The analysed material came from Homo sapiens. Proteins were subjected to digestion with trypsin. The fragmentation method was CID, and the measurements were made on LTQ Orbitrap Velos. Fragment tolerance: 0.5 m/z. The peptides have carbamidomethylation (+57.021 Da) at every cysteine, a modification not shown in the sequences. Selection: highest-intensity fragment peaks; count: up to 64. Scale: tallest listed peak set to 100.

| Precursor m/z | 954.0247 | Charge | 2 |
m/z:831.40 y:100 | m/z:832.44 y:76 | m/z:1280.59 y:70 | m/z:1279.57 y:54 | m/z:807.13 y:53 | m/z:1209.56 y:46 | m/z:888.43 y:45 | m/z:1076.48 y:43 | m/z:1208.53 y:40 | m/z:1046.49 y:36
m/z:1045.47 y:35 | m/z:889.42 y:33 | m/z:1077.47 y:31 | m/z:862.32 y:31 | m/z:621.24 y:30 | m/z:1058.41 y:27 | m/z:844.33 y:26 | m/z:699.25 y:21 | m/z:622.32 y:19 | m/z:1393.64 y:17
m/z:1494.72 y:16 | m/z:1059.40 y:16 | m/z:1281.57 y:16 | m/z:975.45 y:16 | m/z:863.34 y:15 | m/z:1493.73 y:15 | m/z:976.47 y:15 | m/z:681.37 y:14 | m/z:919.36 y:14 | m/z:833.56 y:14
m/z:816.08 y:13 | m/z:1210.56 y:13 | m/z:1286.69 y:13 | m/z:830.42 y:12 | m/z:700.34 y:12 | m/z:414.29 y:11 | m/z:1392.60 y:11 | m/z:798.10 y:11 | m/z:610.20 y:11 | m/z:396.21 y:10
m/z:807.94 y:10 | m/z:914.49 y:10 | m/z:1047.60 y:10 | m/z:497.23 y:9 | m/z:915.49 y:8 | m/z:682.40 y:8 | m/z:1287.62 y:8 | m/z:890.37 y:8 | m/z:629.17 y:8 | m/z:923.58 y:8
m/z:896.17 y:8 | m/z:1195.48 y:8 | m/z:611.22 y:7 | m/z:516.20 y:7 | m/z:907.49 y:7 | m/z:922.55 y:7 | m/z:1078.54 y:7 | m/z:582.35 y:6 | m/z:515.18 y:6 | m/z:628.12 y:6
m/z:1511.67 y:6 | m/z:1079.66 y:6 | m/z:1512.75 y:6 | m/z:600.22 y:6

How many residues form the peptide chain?
A total of 16 residues.

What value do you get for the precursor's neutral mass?
First m/z − 1.00728, then × 2: 1906.035 Da.

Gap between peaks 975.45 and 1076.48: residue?
The observed gap, 101.03, agrees with the residue mass of threonine (T), 101.05.

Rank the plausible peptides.
IYHTIAYLTPLPQPNR(+10.01) (0.99)

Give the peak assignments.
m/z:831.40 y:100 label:y7 | m/z:832.44 y:76 label:n/a | m/z:1280.59 y:70 label:n/a | m/z:1279.57 y:54 label:y11 | m/z:807.13 y:53 label:n/a | m/z:1209.56 y:46 label:n/a | m/z:888.43 y:45 label:n/a | m/z:1076.48 y:43 label:b9 | m/z:1208.53 y:40 label:y10 | m/z:1046.49 y:36 label:n/a
m/z:1045.47 y:35 label:y9 | m/z:889.42 y:33 label:n/a | m/z:1077.47 y:31 label:b9 iso1 | m/z:862.32 y:31 label:b7 | m/z:621.24 y:30 label:y5 | m/z:1058.41 y:27 label:b9-H2O | m/z:844.33 y:26 label:b7-H2O | m/z:699.25 y:21 label:b6 | m/z:622.32 y:19 label:n/a | m/z:1393.64 y:17 label:n/a
m/z:1494.72 y:16 label:b13-NH3 | m/z:1059.40 y:16 label:b9-H2O iso1 | m/z:1281.57 y:16 label:n/a | m/z:975.45 y:16 label:b8 | m/z:863.34 y:15 label:b7 iso1 | m/z:1493.73 y:15 label:y13 | m/z:976.47 y:15 label:n/a | m/z:681.37 y:14 label:b6-H2O | m/z:919.36 y:14 label:n/a | m/z:833.56 y:14 label:n/a
m/z:816.08 y:13 label:y14++ | m/z:1210.56 y:13 label:n/a | m/z:1286.69 y:13 label:b11 | m/z:830.42 y:12 label:n/a | m/z:700.34 y:12 label:b6 iso1 | m/z:414.29 y:11 label:b3 | m/z:1392.60 y:11 label:y12 | m/z:798.10 y:11 label:n/a | m/z:610.20 y:11 label:b5-H2O | m/z:396.21 y:10 label:y3
m/z:807.94 y:10 label:n/a | m/z:914.49 y:10 label:y8-H2O | m/z:1047.60 y:10 label:n/a | m/z:497.23 y:9 label:b4-H2O | m/z:915.49 y:8 label:n/a | m/z:682.40 y:8 label:n/a | m/z:1287.62 y:8 label:b11 iso1 | m/z:890.37 y:8 label:n/a | m/z:629.17 y:8 label:n/a | m/z:923.58 y:8 label:n/a
m/z:896.17 y:8 label:n/a | m/z:1195.48 y:8 label:n/a | m/z:611.22 y:7 label:n/a | m/z:516.20 y:7 label:n/a | m/z:907.49 y:7 label:n/a | m/z:922.55 y:7 label:n/a | m/z:1078.54 y:7 label:n/a | m/z:582.35 y:6 label:n/a | m/z:515.18 y:6 label:b4 | m/z:628.12 y:6 label:b5
m/z:1511.67 y:6 label:b13 | m/z:1079.66 y:6 label:n/a | m/z:1512.75 y:6 label:b13 iso1 | m/z:600.22 y:6 label:a5

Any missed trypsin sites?
Zero missed sites.

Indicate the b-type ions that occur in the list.
b3, b4, b5, b6, b7, b8, b9, b11 and b13.

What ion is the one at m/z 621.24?
The identity of the m/z 621.24 peak is y5: the last 5 residues (PQPNR), charge 1+.